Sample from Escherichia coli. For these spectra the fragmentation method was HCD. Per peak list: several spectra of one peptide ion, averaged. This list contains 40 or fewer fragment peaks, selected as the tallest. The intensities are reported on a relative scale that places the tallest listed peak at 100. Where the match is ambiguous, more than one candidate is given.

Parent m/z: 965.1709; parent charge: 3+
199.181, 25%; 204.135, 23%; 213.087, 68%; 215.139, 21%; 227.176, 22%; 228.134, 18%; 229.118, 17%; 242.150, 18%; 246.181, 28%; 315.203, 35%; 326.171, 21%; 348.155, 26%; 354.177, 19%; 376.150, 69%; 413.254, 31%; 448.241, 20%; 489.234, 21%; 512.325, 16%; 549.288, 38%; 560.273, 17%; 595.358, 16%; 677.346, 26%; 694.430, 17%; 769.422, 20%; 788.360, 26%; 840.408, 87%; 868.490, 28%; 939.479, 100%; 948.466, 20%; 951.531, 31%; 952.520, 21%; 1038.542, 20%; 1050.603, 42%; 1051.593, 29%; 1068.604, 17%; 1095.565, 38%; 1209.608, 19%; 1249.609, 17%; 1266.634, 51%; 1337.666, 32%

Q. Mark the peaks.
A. 246.181 -> y2+, 448.241 -> y4+, 549.288 -> y5+, 677.346 -> y6+, 840.408 -> y7+, 939.479 -> y8+, 1038.542 -> y9+, 1095.565 -> y10+, 1209.608 -> y11+, 1266.634 -> y12+, 1337.666 -> y13+, 227.176 -> b2+, 413.254 -> b3+, 512.325 -> b4+, 769.422 -> b6+, 868.490 -> b7+, 1068.604 -> b9+, 1249.609 -> y12-NH3+, 951.531 -> b8-H2O+, 952.520 -> b8-NH3+, 1050.603 -> b9-H2O+, 1051.593 -> b9-NH3+, 199.181 -> a2+, 213.087 -> internal-PD, 228.134 -> internal-QV, 229.118 -> internal-VE, 242.150 -> internal-LAG, 376.150 -> internal-PDY, 489.234 -> internal-PDYL, 560.273 -> internal-PDYLA

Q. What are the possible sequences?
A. LLWVEQVTVPDYLAGNGVVYQTSDVK (near certain)

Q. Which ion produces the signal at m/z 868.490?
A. m/z 868.490 = b7+; the first 7 residues (LLWVEQV), charge 1+.

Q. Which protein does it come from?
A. Intermembrane transport lipoprotein PqiC (pqiC, P0AB10), residues 45 to 70.

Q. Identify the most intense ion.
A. The signal at m/z 939.479 is annotated y8+: the last 8 residues (VYQTSDVK), charge 1+.